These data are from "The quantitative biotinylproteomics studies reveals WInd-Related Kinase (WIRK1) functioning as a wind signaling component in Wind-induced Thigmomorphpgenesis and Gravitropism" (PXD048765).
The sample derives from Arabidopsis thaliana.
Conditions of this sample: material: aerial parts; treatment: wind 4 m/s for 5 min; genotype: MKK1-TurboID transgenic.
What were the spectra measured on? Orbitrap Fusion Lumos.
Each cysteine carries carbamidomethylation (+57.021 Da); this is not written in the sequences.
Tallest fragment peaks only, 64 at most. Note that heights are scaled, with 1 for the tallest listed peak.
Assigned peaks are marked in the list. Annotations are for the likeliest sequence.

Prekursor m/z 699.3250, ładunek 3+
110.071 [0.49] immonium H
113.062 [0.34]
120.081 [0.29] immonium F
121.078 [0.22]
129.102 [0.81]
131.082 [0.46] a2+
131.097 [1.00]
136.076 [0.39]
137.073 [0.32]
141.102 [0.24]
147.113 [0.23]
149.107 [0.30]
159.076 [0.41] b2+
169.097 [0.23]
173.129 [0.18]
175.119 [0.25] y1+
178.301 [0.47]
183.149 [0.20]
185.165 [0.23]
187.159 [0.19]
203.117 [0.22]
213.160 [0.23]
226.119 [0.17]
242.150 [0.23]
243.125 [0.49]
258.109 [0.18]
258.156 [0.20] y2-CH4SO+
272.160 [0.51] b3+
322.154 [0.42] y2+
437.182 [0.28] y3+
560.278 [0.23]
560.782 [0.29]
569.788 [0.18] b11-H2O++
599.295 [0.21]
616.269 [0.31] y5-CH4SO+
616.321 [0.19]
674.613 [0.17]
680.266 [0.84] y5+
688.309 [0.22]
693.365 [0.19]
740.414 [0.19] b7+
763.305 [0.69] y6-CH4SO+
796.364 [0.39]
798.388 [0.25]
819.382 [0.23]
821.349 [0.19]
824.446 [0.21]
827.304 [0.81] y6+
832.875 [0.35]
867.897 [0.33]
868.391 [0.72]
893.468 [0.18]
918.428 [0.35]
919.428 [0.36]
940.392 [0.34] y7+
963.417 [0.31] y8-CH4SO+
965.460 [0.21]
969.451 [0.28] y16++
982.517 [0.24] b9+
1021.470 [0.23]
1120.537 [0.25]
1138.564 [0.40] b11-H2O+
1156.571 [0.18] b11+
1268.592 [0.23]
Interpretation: SALIAHFQNSSLM[+15.9949]NEDM[+15.9949]R - 0.99
Elemental formula: C86H138N26O31S2 | Theoretical neutral mass: 2094.9463 Da | Mass error: +3.3 ppm | From protein: Protein MEI2-like 5 (ML5, Q8VWF5) | Organism: Arabidopsis thaliana | Neutral mass: 2094.953 Da